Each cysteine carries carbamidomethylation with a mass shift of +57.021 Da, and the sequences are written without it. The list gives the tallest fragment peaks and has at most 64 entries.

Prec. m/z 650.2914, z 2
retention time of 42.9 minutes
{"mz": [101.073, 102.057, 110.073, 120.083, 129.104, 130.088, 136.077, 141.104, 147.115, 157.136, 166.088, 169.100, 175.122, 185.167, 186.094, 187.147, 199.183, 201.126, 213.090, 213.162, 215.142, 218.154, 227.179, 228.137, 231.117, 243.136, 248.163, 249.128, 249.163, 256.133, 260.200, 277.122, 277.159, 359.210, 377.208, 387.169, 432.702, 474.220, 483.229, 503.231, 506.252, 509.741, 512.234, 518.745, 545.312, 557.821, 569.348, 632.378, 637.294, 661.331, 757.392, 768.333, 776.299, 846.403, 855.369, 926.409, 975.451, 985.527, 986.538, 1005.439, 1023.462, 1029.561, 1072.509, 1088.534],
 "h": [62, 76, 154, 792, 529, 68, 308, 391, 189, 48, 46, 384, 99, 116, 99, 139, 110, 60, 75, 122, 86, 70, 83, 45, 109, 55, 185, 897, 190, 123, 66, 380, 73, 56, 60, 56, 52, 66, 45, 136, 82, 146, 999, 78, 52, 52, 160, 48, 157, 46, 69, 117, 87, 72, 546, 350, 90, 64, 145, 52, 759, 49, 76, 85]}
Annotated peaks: 512.234 y_9^2; 249.128 a_2; 120.083 immonium F; 1023.462 y_9; 855.369 y_7; 129.104 y_1-H2O; 141.104 int PA-CO; 169.100 int PA; 277.122 b_2; 926.409 y_8; 147.115 y_1; 248.163 y_2; 637.294 y_5; 503.231 y_9-H2O^2; 256.133 int PAS; 768.333 y_6; 506.252 y_4; 102.057 immonium E; 130.088 y_1-NH3; 377.208 y_3
Proposed sequence: FEPASMMEETK (0.99)
Mods: none
Elemental formula: C55H86N12O20S2
Calculated monoisotopic mass: 1298.5523 Da
Precursor mass error: +12.3 ppm
Share of listed intensity explained: 65%
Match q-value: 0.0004
Source protein: non-specific serine/threonine protein kinase (pknB, A0AAW9JYJ3)
Position in protein: 281-291
Organism: Carnobacterium maltaromaticum
Precursor neutral mass: 1298.568 Da

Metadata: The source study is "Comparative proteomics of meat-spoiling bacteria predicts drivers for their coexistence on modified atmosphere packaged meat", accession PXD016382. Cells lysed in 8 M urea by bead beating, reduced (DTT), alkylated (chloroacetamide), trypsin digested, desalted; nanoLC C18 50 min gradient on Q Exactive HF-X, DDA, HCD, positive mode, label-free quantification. Sample details: material: bacterial cells; medium: meat simulation medium; time: exponential growth phase. For digestion, trypsin was used. Mass spectrometer: Q Exactive HF-X. Fragmentation method: HCD.